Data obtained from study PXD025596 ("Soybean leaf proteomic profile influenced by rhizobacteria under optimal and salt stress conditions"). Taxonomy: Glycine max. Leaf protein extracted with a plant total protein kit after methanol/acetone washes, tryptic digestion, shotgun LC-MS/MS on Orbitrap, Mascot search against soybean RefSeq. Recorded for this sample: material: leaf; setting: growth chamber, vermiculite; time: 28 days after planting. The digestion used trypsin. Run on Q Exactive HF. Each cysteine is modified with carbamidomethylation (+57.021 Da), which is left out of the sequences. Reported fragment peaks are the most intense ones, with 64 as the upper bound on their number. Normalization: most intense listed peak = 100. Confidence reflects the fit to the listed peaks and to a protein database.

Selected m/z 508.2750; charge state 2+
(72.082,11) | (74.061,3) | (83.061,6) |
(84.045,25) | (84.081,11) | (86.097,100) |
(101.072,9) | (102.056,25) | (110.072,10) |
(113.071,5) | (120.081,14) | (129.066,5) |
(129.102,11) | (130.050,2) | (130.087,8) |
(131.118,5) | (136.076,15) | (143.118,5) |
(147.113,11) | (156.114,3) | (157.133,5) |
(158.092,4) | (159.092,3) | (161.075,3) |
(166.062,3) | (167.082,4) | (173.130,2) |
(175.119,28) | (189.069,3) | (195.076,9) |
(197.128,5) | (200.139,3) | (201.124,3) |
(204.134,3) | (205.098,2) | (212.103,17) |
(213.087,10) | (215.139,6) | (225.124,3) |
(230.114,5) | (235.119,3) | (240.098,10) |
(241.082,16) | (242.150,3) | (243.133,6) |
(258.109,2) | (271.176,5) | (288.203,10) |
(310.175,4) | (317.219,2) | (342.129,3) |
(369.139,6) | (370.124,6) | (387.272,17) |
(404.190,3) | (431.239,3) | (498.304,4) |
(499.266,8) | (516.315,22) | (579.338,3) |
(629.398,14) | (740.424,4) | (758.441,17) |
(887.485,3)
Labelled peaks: {"y1 +R": 175.119, "y2 +L": 288.203, "y3 +V": 387.272, "y4 +E": 516.315, "y5 +L": 629.398, "y6 +E": 758.441, "y7 +E": 887.485, "b2 +QE": 258.109, "y1-NH3": 158.092, "y2-NH3": 271.176, "y4-H2O": 498.304, "y6-H2O": 740.424, "b2-H2O": 240.098, "b2-NH3": 241.082, "b3-H2O": 369.139, "b3-NH3": 370.124, "a1": 101.072, "a2": 230.114, "precursor-H2O++": 499.266, "int(EL-CO)": 215.139, "int(EL-H2O)": 225.124, "int(EL)": 243.133, "imm. V": 72.082, "imm. E-H2O": 84.045, "imm. L/I": 86.097, "imm. E": 102.056}
Rank 1: QEELEVLR
Estimated probability: 95%
Next best: QEEIEVLR (confidence 5%)
PTMs: none; Bonds covered: 7 of 7; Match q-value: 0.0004; Order not fixed by the main ion series: none